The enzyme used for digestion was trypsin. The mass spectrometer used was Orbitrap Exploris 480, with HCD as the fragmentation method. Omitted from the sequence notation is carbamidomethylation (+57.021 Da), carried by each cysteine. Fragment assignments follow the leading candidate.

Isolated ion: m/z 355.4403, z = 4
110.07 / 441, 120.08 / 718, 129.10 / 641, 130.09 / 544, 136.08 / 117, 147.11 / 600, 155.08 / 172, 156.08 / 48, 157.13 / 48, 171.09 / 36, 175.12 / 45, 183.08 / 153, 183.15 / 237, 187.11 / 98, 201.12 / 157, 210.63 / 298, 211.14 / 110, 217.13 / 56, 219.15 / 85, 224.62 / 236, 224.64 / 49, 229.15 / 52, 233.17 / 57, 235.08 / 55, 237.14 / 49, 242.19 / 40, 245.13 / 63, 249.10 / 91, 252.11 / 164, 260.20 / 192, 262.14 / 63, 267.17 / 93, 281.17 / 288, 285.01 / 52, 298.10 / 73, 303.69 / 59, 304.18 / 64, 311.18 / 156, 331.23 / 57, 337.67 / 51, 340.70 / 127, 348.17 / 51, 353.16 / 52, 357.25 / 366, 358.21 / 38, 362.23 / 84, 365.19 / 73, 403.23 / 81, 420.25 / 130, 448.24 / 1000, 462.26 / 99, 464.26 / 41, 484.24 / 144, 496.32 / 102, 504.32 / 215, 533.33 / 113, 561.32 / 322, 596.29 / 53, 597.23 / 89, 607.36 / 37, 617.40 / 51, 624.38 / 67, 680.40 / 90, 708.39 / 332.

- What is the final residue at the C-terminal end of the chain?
  Lysine, K.

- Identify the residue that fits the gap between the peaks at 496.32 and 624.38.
  The gap is 128.06, which matches glutamine (Q), residue mass 128.06.

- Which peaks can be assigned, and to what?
  110.07	H immonium
129.10	y1-H2O
130.09	y1-NH3
147.11	y1
235.08	b2-NH3
242.19	y2-H2O
252.11	b2
260.20	y2
304.18	y5-NH3²⁺
353.16	b3
362.23	y6²⁺
365.19	int VQH
464.26	int VVQH
496.32	y4
597.23	b5
607.36	y5-NH3
624.38	y5

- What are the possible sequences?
  NHTEDVVQHVLK
Match confidence: 99%
Alternatives: none in contention
Probable second peptide in the scan: RPGHIFPLK, 3+, precursor 355.55. Ions: b3 311.18, y3 357.25, b4 448.24, y4 504.32, b5 561.32, y5 617.40, b6 708.39